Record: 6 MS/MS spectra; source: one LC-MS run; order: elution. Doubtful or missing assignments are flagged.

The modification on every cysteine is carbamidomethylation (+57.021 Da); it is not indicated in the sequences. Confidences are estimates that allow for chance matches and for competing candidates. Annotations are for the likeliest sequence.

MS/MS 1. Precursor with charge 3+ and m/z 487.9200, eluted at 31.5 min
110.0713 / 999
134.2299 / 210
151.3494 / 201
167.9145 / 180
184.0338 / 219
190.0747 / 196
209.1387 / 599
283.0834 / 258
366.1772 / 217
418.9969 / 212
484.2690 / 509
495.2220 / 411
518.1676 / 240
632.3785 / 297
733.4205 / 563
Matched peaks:
110.0713 H immonium
209.1387 a2
366.1772 b3
484.2690 y8++
495.2220 b4
632.3785 y5
733.4205 y6
Peptide candidates:
#1 HVEEPHTETVRK | good
Backbone bonds with an ion: 4 of 11; Species: Homo sapiens; Termini: one end was not made by the enzyme

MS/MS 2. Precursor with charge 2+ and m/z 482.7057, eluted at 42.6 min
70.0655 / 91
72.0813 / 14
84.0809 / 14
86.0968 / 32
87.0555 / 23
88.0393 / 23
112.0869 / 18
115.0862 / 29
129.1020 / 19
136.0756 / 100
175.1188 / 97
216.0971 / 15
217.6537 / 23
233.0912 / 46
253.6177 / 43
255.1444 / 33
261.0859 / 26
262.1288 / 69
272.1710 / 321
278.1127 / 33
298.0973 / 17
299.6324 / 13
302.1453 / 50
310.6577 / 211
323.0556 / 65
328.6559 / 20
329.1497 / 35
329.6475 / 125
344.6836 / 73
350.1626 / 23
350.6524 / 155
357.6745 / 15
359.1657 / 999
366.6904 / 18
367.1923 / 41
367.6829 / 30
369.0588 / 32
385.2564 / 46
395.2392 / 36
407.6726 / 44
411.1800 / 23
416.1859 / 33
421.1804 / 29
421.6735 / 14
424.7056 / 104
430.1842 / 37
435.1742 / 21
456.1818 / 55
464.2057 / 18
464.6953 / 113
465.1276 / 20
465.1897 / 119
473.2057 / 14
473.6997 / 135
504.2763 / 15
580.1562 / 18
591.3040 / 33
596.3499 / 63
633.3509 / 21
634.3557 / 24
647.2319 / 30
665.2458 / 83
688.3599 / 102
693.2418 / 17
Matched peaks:
70.0655 P immonium
86.0968 L/I immonium
87.0555 N immonium
88.0393 D immonium
112.0869 R-NH3 immonium
175.1188 y1
255.1444 y2-NH3
272.1710 y2
369.0588 b3
385.2564 y3
473.6997 precursor-H2O++
580.1562 b5
596.3499 y5
665.2458 a6
693.2418 b6
Peptide candidates:
#1 DDNPNLPR with an aluminium ion in place of three protons (+23.958 Da); the site is not settled | good
Species: Homo sapiens

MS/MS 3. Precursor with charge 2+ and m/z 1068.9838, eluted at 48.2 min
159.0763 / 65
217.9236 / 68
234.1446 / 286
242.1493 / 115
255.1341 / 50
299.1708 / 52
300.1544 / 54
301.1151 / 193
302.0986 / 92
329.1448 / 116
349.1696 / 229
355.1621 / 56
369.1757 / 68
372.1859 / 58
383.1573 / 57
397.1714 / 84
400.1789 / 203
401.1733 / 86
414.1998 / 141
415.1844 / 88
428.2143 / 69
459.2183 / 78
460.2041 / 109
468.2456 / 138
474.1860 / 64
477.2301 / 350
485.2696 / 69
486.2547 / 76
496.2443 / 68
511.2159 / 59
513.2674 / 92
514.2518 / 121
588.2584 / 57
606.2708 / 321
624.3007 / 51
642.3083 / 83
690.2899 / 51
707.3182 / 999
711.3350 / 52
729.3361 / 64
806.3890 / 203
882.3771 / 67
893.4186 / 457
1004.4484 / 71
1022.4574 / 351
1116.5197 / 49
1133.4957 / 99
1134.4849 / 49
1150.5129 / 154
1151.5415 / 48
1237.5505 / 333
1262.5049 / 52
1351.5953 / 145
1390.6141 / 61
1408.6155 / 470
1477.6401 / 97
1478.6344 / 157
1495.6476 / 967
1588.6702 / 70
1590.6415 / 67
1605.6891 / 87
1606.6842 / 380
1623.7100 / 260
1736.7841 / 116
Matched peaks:
234.1446 y2
242.1493 int(LQ)
300.1544 int(N[Deamidated]AL)
302.0986 int(DN[Deamidated]A)
349.1696 y3
383.1573 b4-H2O
415.1844 int(DN[Deamidated]AL)
428.2143 int(N[Deamidated]ALQ)
459.2183 y4-H2O
460.2041 y4-NH3
477.2301 y4
486.2547 a5
496.2443 b5-H2O
514.2518 b5
588.2584 y5-H2O
606.2708 y5
624.3007 b6-H2O
642.3083 b6
690.2899 y6-NH3
707.3182 y6
711.3350 b7-H2O
729.3361 b7
806.3890 y7
893.4186 y8
1004.4484 y9-H2O
1022.4574 y9
1133.4957 y10-NH3
1150.5129 y10
1237.5505 y11
1351.5953 y12
1390.6141 y13-H2O
1408.6155 y13
1477.6401 y14-H2O
1478.6344 y14-NH3
1495.6476 y14
1605.6891 y15-H2O
1606.6842 y15-NH3
1623.7100 y15
1736.7841 y16
Peptide candidates:
#1 VDN[Deamidated]ALQSGNSQESVTEQDSK | speculative
#2 VDNALQSGNSQESVTEQDSK at M+1 | speculative

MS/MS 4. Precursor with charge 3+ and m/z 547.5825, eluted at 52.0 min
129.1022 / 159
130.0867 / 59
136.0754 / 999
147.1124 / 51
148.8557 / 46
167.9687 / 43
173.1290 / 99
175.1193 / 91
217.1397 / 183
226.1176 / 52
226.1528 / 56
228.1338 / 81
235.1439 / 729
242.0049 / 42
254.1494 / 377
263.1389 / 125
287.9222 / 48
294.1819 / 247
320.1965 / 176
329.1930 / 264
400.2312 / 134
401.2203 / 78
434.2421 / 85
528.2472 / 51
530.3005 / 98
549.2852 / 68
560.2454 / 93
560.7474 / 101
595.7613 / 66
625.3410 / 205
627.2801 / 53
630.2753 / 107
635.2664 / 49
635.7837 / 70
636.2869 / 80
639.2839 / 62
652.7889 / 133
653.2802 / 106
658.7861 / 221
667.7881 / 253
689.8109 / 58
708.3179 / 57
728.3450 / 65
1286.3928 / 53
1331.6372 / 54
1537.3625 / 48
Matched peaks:
136.0754 Y immonium
175.1193 y1
226.1176 int(PQ)
235.1439 a2
263.1389 b2
329.1930 y3
400.2312 y4
528.2472 y10-CH4SO++
560.2454 y10++
560.7474 y10++ 13C
595.7613 y11++
625.3410 y6
630.2753 y12-H2O++
639.2839 y12++
689.8109 y13++
Peptide candidates:
#1 YVTSAPM[Oxidation]PEPQAPGR plus an aluminium ion in place of three protons (+23.958 Da), site not determined | good

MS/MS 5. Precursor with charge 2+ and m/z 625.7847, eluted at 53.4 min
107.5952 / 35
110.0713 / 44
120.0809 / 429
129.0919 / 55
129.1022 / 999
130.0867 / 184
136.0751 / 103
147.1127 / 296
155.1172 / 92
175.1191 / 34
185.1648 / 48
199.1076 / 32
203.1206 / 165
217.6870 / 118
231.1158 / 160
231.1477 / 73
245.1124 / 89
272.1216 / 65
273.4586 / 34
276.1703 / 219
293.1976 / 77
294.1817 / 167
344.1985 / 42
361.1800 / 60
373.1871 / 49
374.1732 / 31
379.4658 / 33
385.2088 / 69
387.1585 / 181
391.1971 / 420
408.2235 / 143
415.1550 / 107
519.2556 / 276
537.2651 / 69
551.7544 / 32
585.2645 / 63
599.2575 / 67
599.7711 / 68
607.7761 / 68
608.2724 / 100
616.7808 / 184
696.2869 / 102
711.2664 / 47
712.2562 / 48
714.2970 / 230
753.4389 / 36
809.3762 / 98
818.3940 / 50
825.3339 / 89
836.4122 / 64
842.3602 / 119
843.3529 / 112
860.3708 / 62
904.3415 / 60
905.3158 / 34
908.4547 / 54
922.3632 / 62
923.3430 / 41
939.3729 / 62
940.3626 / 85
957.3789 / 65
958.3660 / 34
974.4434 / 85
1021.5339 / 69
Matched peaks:
120.0809 F immonium
129.1022 y1-H2O
130.0867 y1-NH3
147.1127 y1
276.1703 b2
294.1817 y2
387.1585 a3
391.1971 y3-NH3
408.2235 y3
415.1550 b3
519.2556 y4-H2O
537.2651 y4
585.2645 b5
616.7808 precursor-H2O++
696.2869 b6-H2O
714.2970 b6
818.3940 y7-H2O
825.3339 b7-H2O
836.4122 y7
843.3529 b7
939.3729 b8-H2O
940.3626 b8-NH3
957.3789 b8
958.3660 y8-NH3
Peptide candidates:
#1 FKDLGEENFK, carrying an aluminium ion in place of three protons (+23.958 Da) at an undetermined site | good
Species: Homo sapiens

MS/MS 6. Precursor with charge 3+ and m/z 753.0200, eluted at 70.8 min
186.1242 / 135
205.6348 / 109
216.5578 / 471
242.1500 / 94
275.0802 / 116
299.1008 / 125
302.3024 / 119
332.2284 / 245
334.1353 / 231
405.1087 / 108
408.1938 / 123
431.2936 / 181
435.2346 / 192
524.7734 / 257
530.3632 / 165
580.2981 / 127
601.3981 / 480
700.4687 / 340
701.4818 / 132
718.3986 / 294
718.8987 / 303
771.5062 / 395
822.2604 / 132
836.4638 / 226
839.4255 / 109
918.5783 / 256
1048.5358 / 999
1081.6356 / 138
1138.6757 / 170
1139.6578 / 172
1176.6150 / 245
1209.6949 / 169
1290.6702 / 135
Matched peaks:
299.1008 b3-H2O
405.1087 int(CED)
700.4687 y6
718.3986 y13++
718.8987 y13++ 13C
771.5062 y7
822.2604 b7
918.5783 y8
1081.6356 y9
1209.6949 y11
Peptide candidates:
#1 SDNCEDTPEAGYFAIAVVK[Carbamyl]K | speculative
#2 SDNCEDTPEAGYFAIAVVKK[Carbamyl] | speculative

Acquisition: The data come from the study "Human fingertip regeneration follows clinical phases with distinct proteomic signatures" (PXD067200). The sample comes from Homo sapiens. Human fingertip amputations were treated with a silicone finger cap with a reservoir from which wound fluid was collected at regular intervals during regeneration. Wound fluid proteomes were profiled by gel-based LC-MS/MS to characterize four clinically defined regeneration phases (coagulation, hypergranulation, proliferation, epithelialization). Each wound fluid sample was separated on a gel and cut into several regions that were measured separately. Experimental condition: material: wound fluid; clinical group: fingertip amputation wound; treatment: silicone finger cap. Digestion: trypsin. Instrument used: Q Exactive HF.